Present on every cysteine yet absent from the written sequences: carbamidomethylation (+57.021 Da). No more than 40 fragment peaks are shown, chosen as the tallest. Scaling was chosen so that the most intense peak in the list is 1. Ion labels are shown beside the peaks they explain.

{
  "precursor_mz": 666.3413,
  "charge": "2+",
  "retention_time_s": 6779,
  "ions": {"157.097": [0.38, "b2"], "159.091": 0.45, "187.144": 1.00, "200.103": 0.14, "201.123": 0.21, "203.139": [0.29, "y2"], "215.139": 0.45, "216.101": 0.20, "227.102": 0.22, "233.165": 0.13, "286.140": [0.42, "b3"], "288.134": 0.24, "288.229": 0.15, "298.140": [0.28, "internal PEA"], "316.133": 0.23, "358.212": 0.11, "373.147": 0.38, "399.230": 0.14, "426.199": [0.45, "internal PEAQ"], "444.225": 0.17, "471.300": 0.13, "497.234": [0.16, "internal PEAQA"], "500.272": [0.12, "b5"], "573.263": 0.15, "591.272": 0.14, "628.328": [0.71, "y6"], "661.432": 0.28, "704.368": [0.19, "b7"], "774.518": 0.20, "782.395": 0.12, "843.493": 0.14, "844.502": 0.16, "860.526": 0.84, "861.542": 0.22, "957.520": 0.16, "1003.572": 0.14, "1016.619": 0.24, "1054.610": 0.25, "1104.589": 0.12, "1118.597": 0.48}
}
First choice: GVEITGFPEAQAL (prob. 0.99)
Chemical formula: C60H94N14O20
Intensity explained: 27%
Bonds covered: 5 of 12
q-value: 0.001
Neutral mass: 1330.668 Da
Specificity: one end was not made by the enzyme
Order not fixed by the main ion series: G1-V2, I4-T5, G6-F7, P8-Q11, A12-L13

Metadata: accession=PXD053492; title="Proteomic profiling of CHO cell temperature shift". The sample comes from Cricetulus griseus. Experimental condition: strain: CHO-K1 (monoclonal antibody producing); material: cells; medium: SFM-II; treatment: 37 °C (no shift). The proteins underwent trypsin digestion. Fragment spectra were generated by HCD and measured on Orbitrap Eclipse.